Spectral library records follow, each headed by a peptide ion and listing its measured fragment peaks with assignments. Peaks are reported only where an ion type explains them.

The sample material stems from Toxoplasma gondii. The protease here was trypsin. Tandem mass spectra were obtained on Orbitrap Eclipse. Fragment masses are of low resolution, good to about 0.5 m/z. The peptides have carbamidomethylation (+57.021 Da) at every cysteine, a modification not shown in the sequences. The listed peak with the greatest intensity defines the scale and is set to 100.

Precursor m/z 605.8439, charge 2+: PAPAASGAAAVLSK
85.99, 34.81 <immonium L/I>
129.10, 9.52 <y1-H2O>
141.15, 15.17 <a2>
169.11, 29.15 <b2>
234.08, 8.55 <y2>
347.18, 7.18 <y3>
391.20, 7.38 <b5-NH3>
512.80, 7.53 <y12-H2O++>
522.02, 100.00 <y12++>
588.36, 11.22 <y6>
716.57, 11.83 <y8>
748.51, 7.35 <b10-NH3>
803.62, 10.21 <y9>
874.60, 24.34 <y10>
875.59, 12.07 <y10 M+1>
945.67, 10.58 <y11>
1042.73, 21.85 <y12>
1043.72, 12.21 <y12 M+1>
Match confidence: near certain, 99%

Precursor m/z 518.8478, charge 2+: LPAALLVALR
175.14, 34.16 <y1>
183.12, 28.61 <a2>
211.15, 24.54 <b2>
282.30, 12.78 <b3>
325.33, 15.82 <a4>
353.29, 29.17 <b4>
359.26, 11.88 <y3>
458.38, 35.96 <y4>
462.53, 100.00 <y9++>
466.30, 12.10 <b5>
571.37, 41.06 <y5>
684.54, 33.94 <y6>
755.57, 41.94 <y7>
756.58, 16.38 <y7 M+1>
826.59, 64.31 <y8>
827.56, 36.06 <y8 M+1>
923.64, 25.02 <y9>
Match confidence: near certain, 99%

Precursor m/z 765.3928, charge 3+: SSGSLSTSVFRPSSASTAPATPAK
129.09, 8.15 <y1-H2O>
147.07, 12.57 <y1>
157.13, 6.54 <b2-H2O>
175.18, 17.47 <b2>
214.09, 9.22 <b3-H2O>
301.18, 11.26 <b4-H2O>
315.20, 31.57 <y3>
319.17, 14.29 <b4>
414.21, 9.91 <b5-H2O>
432.32, 7.89 <b5>
497.24, 44.53 <y15+++>
584.41, 20.03 <y6>
585.48, 8.91 <y6 M+1>
671.31, 9.34 <y14++>
726.36, 6.29 <b15++>
745.14, 27.81 <y15++>
794.76, 12.40 <y16++>
838.23, 41.38 <y17++>
888.82, 59.18 <y18++>
914.73, 14.09 <y10>
932.30, 100.00 <y19++>
988.95, 32.64 <y20++>
1032.28, 8.46 <y21++>
1051.79, 6.69 <y22-H2O++>
1060.90, 22.25 <y22++>
Match confidence: near certain, 98%

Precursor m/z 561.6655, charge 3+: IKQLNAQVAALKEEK
129.15, 100.00 <y1-H2O>
147.14, 9.55 <y1>
242.18, 23.06 <b2 or b4++>
276.16, 11.60 <y2>
370.22, 15.70 <b3>
387.27, 10.00 <y3-H2O>
394.79, 11.55 <y7++>
508.46, 9.06 <y9++>
524.19, 34.86 <y14+++>
533.34, 13.42 <y4>
646.37, 10.74 <y5>
657.45, 13.75 <y12++>
668.56, 12.43 <b6>
704.55, 9.60 <b13++>
712.60, 42.82 <y13-H2O++>
717.51, 29.03 <y6>
718.54, 17.68 <y6 M+1>
721.43, 19.21 <y13++>
785.79, 17.79 <y14++>
788.52, 50.15 <y7>
789.50, 14.90 <y7 M+1>
796.53, 17.96 <b7>
887.62, 30.27 <y8>
Match confidence: near certain, 99%

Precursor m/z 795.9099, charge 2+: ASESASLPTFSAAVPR
120.11, 8.52 <immonium F>
141.07, 3.29 <b2-H2O>
159.02, 4.22 <b2>
175.16, 4.62 <y1>
270.14, 3.52 <b3-H2O>
272.24, 11.38 <y2>
288.10, 3.57 <b3>
357.13, 7.44 <b4-H2O>
371.32, 3.27 <y3>
375.14, 3.02 <b4>
428.22, 4.08 <b5-H2O>
442.28, 4.90 <y4>
515.24, 4.28 <b6-H2O>
600.51, 6.00 <y6>
618.28, 3.57 <a7>
628.33, 5.09 <b7-H2O>
747.62, 4.99 <y7>
848.59, 4.77 <y8>
945.60, 100.00 <y9>
946.69, 44.19 <y9 M+1>
1058.64, 8.59 <y10>
1145.71, 19.15 <y11>
1146.77, 10.76 <y11 M+1>
1216.73, 4.59 <y12>
1217.76, 4.35 <y12 M+1>
1303.88, 4.42 <y13>
Match confidence: near certain, 99%